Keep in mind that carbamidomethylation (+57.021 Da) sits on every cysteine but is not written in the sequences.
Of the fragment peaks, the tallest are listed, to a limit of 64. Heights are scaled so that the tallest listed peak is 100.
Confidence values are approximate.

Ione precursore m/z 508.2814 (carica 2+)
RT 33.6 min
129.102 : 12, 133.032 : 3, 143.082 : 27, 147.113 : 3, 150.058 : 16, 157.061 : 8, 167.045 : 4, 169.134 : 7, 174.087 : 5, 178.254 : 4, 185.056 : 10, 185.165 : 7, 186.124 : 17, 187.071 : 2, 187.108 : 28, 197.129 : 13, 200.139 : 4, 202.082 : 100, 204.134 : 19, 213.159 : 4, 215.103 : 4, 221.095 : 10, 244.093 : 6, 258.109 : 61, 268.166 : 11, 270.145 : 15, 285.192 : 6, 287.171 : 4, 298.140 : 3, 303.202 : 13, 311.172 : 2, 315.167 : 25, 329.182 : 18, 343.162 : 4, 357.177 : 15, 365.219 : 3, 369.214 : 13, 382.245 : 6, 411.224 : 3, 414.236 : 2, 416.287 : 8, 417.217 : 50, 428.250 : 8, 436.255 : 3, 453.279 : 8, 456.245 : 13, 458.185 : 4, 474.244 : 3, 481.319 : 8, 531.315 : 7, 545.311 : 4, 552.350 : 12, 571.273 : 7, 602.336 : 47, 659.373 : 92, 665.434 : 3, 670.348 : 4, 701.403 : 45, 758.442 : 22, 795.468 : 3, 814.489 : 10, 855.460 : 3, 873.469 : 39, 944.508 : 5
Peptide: SNIVGKPVAM, strong
Calculated mass: 1014.5532 Da
Precursor mass error: -4.9 ppm
Intensity explained: 39%
Bonds covered: 7 of 9
Protein match: Bifunctional protein FolD (folD, Q2RIB4)
Residues: 167-176
Species: Moorella thermoacetica
Peptide ends: one end was not made by the enzyme
Residues whose order the peaks leave open: S1-N2, P7-V8
Peak annotations:
y1 150.058
a2 174.087
b2-17 185.056
b2 202.082
y2 221.095
internal PVA 268.166
internal VGK 285.192
a3 287.171
b3-17 298.140
b3 315.167
internal VGKP 382.245
b4 414.236
y4 417.217
y5 545.311
y6 602.336
y7 701.403
b8 795.468
y8 814.489

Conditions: Source organism: Moorella thermoacetica ATCC 39073. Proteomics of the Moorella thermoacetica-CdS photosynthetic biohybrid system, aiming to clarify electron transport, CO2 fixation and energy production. The sample: strain: ATCC 39073. Protease used: trypsin. Acquisition: HCD on Orbitrap Fusion Lumos.